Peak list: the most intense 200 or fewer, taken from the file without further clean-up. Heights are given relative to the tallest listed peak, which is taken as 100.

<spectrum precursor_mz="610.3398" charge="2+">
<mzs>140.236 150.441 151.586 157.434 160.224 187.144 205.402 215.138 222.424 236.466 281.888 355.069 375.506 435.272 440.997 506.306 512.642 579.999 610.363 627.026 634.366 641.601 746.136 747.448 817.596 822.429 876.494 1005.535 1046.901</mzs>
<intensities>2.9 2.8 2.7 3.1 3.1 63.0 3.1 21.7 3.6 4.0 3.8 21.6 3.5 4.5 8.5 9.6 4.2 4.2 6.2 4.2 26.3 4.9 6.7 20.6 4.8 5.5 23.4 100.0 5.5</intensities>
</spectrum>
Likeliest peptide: TLEEIQALFR - 99%
Chemical formula: C55H90N14O17 | Mass error: +3.4 ppm | Explained intensity: 71% | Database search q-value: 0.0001 | Observed mass: 1218.665 Da
Marked peaks:
ion	m/z
y3	435.272
y4	506.306
y5	634.366
y6	747.448
y7	876.494
y8	1005.535
b2	215.138
a2	187.144

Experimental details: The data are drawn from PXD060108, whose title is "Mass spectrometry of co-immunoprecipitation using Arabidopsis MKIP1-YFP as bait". Biological source: Arabidopsis thaliana. Digest: trypsin. The mass spectrometer was Q Exactive. These are deconvoluted peaks, so an ion of higher charge, the precursor included, can appear at its 1+ m/z.